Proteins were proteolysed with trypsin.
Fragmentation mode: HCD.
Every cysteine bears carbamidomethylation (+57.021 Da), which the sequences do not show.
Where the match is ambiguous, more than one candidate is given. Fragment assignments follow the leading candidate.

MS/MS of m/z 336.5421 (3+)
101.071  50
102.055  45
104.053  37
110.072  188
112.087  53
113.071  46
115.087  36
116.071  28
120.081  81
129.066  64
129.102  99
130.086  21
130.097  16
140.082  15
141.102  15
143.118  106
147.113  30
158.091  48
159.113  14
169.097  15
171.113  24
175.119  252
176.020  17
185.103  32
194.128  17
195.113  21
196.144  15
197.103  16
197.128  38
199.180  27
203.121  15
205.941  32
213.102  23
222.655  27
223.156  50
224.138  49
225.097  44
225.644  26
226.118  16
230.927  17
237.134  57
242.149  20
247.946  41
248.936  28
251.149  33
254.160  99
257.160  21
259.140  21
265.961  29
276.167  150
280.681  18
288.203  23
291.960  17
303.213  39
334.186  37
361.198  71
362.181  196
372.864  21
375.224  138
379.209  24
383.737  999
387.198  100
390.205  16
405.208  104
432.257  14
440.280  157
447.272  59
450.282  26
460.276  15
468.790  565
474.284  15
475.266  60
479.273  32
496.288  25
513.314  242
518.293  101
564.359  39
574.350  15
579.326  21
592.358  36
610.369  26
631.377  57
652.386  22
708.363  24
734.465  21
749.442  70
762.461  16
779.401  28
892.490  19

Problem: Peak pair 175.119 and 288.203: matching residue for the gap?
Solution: Difference 113.084, in line with leucine or isoleucine (L/I) (residue mass 113.084).

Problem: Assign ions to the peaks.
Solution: y6 2+ at 383.737 | y8 2+ at 468.790 | y1 at 175.119 | y4 at 513.314 | y7 2+ at 440.280 | y6-NH3 2+ at 375.224 | internal-GL-CO at 143.118 | internal-PR at 254.160 | y6-NH3 at 749.442 | b2 at 129.066 | Imm-R-NH3 at 112.087 | a2 at 101.071 | b3-H2O at 224.138 | y1-NH3 at 158.091 | a6 at 564.359 | b6 at 592.358 | internal-PRPQ at 479.273 | y4-NH3 at 496.288 | internal-GL at 171.113 | y2 at 288.203 | y5-NH3 at 652.386 | y4 2+ at 257.160 | b3 at 242.149 | internal-PQ at 226.118 | b6-H2O at 574.350 | y8-NH3 2+ at 460.276

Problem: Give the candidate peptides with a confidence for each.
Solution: AGLPRPQLR, 0.99
Probably co-isolated: MVSHLAEEFKR, 4+, precursor 337.43. Ions: y2 at 303.213 | y3 at 450.282 | y4 at 579.326 | y5 at 708.363 | y6 at 779.401 | y7 at 892.490